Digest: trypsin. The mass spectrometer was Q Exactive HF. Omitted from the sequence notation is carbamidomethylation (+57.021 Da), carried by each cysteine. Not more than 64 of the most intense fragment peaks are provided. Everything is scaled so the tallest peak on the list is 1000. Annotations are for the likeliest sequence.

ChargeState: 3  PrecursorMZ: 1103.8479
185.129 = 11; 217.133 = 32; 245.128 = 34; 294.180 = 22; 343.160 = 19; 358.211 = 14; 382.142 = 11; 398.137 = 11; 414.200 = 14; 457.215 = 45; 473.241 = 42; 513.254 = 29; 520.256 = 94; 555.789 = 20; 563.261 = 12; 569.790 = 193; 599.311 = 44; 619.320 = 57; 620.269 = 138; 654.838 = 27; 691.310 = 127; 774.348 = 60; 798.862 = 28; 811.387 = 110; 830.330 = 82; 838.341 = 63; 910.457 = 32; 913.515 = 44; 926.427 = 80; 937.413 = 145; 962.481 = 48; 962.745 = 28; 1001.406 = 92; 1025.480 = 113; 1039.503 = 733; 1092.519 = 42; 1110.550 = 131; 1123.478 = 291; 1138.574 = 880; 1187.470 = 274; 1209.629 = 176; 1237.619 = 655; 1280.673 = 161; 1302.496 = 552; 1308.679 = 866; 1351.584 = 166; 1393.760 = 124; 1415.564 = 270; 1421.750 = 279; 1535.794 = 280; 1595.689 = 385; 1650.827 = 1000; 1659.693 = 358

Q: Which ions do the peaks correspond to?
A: 294.180 y2 | 457.215 y3 | 620.269 y4 | 691.310 y5 | 838.341 y6 | 1001.406 y7 | 1187.470 y9 | 1302.496 y10 | 1415.564 y11 | 1659.693 y13 | 185.129 b2 | 599.311 b5 | 811.387 b7 | 910.457 b8 | 1039.503 b9 | 520.256 b9++ | 1138.574 b10 | 569.790 b10++ | 1237.619 b11 | 619.320 b11++ | 1308.679 b12 | 654.838 b12++ | 1421.750 b13 | 1535.794 b14 | 1650.827 b15 | 774.348 y6-CH4SO | 937.413 y7-CH4SO | 1123.478 y9-CH4SO | 1351.584 y11-CH4SO | 1280.673 a12 | 1393.760 a13 | 217.133 int PF-CO | 245.128 int PF | 343.160 int IND | 358.211 int PFI | 382.142 int YM(ox)A | 398.137 int AYM(diox) | 473.241 int DPFI

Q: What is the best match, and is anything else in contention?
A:
1. IAEERPDVEVVAINDPFIDGEYM(ox)AYM(diox)FK, 90%

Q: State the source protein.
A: Glyceraldehyde-3-phosphate dehydrogenase (PPAR00522_LOCUS9514, A0A7S0V1G1, Polytomella parva), residues 47 to 74; number of other genes with the same peptide: 1.

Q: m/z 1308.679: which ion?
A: The m/z 1308.679 peak is b12, meaning the first 12 residues (IAEERPDVEVVA), charge 1+.

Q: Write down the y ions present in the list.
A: y2, y3, y4, y5, y6, y7, y9, y10, y11 and y13.

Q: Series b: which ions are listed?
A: b2, b5, b7, b8, b9, b10, b11, b12, b13, b14 and b15.